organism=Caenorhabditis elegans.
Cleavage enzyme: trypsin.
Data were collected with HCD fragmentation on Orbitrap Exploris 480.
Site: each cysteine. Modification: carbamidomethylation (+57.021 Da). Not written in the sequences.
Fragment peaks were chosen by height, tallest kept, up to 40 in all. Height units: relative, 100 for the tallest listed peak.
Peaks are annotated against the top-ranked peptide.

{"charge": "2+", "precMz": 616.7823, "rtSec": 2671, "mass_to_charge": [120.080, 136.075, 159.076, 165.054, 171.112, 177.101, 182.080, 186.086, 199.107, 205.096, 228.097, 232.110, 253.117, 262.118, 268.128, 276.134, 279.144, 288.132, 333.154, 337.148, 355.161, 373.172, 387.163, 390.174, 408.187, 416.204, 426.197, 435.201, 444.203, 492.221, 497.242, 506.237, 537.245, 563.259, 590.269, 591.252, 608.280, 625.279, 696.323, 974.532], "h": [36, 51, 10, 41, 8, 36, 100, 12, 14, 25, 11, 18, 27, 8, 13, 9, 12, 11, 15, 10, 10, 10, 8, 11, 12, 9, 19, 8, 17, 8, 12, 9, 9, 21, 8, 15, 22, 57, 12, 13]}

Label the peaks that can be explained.
m/z 182.080: y_1
m/z 253.117: y_2
m/z 625.279: y_6
m/z 696.323: y_7
m/z 205.096: b_2
m/z 262.118: b_3
m/z 390.174: b_4
m/z 537.245: b_5
m/z 608.280: b_6
m/z 590.269: b_6-18
m/z 591.252: b_6-17
m/z 177.101: a_2
m/z 159.076: int(SA)
m/z 171.112: int(PT-28)
m/z 186.086: int(GQ)
m/z 199.107: int(PT)
m/z 276.134: int(QF)
m/z 333.154: int(FGQ)
m/z 373.172: int(PTSS)
m/z 120.080: imm. F
m/z 136.075: imm. Y

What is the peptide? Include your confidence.
GFGQFAPTSSAY
Match probability: 99%

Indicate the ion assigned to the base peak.
The ion y_1 accounts for m/z 182.080: the last residue (Y), charge 1+.

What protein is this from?
Guanyl-specific ribonuclease pgl-1 (pgl-1, Q9TZQ3), residues 660 to 671.